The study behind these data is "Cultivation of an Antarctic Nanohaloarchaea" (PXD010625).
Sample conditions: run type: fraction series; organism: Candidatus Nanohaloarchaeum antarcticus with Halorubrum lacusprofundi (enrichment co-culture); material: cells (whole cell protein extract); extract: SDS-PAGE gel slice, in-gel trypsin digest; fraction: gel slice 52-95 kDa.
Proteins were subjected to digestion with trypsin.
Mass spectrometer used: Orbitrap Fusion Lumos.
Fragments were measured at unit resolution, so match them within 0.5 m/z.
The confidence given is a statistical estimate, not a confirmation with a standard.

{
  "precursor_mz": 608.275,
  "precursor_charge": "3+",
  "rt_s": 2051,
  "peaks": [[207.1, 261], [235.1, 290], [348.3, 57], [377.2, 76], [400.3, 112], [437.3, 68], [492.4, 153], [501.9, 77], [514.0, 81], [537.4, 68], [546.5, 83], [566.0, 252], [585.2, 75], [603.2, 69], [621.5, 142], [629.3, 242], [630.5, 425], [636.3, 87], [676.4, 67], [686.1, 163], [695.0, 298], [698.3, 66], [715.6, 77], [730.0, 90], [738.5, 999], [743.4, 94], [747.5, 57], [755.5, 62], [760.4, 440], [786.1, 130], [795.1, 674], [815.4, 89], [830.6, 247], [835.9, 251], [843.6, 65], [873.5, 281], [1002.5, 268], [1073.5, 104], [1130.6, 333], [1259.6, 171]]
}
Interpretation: YALSEEGAEIMHDAMR
Posterior probability: 99%
Calculated monoisotopic mass: 1821.8026 Da
Share of listed intensity explained: 81%
Bonds covered: 13 of 15
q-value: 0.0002
Neutral mass: 1821.803 Da
Stretches of unproven order: A14-R16
Ion assignments: y3 (377.2); y4 (492.4); y5 (629.3); y6 (760.4); y7 (873.5); y7^2+ (437.3); y8 (1002.5); y8^2+ (501.9); y9 (1073.5); y9^2+ (537.4); y10 (1130.6); y10^2+ (566.0); y11 (1259.6); y11^2+ (630.5); y12^2+ (695.0); y13^2+ (738.5); y14^2+ (795.1); y15^2+ (830.6); b2 (235.1); b3 (348.3); y11-H2O^2+ (621.5); y12-H2O^2+ (686.1); y14-H2O^2+ (786.1); a2 (207.1)